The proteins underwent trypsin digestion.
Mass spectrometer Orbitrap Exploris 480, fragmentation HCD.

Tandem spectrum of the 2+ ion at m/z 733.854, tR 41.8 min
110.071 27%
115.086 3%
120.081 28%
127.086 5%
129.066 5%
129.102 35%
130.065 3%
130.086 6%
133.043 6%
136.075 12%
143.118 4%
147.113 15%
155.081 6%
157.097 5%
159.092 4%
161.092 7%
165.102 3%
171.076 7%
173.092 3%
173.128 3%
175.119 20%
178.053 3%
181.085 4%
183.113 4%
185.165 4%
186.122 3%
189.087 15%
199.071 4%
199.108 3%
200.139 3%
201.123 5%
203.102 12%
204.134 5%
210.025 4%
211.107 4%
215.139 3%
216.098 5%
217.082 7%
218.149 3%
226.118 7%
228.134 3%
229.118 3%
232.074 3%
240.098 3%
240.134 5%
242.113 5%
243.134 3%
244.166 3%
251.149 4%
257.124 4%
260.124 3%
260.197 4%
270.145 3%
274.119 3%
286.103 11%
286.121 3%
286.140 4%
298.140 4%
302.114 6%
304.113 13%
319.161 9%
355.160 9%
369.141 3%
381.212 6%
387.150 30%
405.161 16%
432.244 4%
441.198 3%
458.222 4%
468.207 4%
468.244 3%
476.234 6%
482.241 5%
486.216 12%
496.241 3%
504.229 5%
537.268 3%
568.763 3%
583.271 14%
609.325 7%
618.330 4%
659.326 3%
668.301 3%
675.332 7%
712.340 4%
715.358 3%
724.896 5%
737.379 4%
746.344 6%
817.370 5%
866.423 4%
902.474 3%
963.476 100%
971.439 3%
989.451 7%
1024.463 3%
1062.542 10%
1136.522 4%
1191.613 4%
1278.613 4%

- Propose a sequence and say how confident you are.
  {"TSDTVPEQLDYAK": "almost certain"}

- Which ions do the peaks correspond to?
  y1 = 147.113 | y2 = 218.149 | y3 = 381.212 | y4 = 496.241 | y5 = 609.325 | y6 = 737.379 | y7 = 866.423 | y8 = 963.476 | y8^2+ = 482.241 | y9 = 1062.542 | y11 = 1278.613 | b2 = 189.087 | b3 = 304.113 | b4 = 405.161 | b5 = 504.229 | y1-18 = 129.102 | y1-17 = 130.086 | y2-18 = 200.139 | y2-17 = 201.123 | b2-18 = 171.076 | b3-18 = 286.103 | b4-18 = 387.150 | b5-18 = 486.216 | b6-18 = 583.271 | a2 = 161.092 | a5 = 476.234 | internal-DT-18 = 199.071 | internal-DT = 217.082 | internal-LD = 229.118 | internal-PEQ = 355.160 | internal-PEQL = 468.244 | immonium Y = 136.075

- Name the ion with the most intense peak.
  The peak at m/z 963.476 is y8: the last 8 residues (PEQLDYAK), charge 1+.

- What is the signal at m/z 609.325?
  m/z 609.325 represents y5, namely the last 5 residues (LDYAK), charge 1+.

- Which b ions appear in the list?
  b2, b3, b4 and b5.